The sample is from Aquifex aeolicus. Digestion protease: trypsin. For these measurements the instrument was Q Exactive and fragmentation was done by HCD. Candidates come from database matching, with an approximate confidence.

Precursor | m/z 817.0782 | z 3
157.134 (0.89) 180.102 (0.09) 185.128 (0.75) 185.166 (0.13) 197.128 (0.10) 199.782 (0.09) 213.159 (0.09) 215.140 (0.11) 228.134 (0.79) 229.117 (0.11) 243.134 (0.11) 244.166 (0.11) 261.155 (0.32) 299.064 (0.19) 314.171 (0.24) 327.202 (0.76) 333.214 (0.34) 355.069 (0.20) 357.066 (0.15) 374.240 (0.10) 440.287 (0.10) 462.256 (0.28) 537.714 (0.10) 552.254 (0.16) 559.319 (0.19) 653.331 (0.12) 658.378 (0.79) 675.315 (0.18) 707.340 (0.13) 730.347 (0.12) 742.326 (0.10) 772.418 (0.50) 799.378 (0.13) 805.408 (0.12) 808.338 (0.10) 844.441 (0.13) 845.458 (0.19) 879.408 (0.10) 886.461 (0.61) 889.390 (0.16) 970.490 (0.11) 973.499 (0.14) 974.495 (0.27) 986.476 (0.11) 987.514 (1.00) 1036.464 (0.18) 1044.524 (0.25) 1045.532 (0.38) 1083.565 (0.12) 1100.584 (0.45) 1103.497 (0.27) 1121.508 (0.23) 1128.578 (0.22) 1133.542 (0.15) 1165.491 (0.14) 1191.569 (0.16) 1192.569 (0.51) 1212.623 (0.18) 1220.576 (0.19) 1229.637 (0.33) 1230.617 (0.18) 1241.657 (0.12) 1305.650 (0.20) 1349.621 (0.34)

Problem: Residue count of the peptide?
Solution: Peptide length = 23 residues.

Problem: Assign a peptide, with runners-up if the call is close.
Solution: ALEFSKEN(+0.98)GGSVELTNNPVESVK
Confidence: 90%

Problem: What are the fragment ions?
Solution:
* 157.13 = a2
* 185.13 = b2
* 197.13 = int(PV)
* 215.14 = int(LT)
* 229.12 = int(VE)
* 243.13 = int(LE)
* 314.17 = b3
* 333.21 = y3
* 462.26 = y4
* 552.25 = b11-H2O++
* 658.38 = y6
* 675.32 = b13++
* 772.42 = y7
* 805.41 = b7
* 886.46 = y8
* 970.49 = y9-NH3
* 986.48 = y19-NH3++
* 987.51 = y9
* 1083.57 = y10-NH3
* 1100.58 = y10
* 1103.50 = b11-H2O
* 1121.51 = b11
* 1220.58 = b12
* 1229.64 = y11
* 1349.62 = b13

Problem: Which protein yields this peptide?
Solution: Ornithine carbamoyltransferase (argF, O67607), residues 194 to 216.

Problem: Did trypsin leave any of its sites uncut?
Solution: 1 in total, after K6.

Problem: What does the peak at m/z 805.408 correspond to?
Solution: The ion b7 accounts for m/z 805.408: the first 7 residues (ALEFSKE), charge 1+.

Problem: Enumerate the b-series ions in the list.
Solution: b2, b3, b7, b11, b12 and b13.